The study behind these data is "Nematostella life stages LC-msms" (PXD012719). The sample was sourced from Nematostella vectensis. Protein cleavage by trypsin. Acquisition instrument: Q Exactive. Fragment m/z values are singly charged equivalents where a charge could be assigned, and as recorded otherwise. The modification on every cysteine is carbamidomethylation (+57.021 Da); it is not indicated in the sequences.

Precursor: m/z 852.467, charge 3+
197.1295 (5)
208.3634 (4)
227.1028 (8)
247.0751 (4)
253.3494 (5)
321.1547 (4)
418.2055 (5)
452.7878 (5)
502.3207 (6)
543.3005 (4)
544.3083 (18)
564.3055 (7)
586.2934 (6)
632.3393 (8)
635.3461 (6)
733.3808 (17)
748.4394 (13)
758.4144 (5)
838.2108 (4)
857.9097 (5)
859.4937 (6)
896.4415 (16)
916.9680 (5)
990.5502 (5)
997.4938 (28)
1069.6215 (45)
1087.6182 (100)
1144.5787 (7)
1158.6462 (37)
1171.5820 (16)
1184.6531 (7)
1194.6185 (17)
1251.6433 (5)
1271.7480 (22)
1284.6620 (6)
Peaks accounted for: y9 1087.6182 | y9-H2O 1069.6215 | y10 1158.6462 | y11 1271.7480 | y9++ 544.3083 | b11 1171.5820 | y6 748.4394 | internal PE 227.1028 | y4 564.3055 | y21-NH3++ 1184.6531 | b12 1284.6620 | y5 635.3461 | y8 990.5502 | b5 543.3005
Peptide: LGQMLSIQDNALIAPELLAIFER
Probability correct: 90%
Elemental formula: C115H191N29O34S
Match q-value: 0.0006
Neutral mass: 2554.379 Da
Order not fixed by the main ion series: L1-L5, S6-A11, E16-L17, I20-R23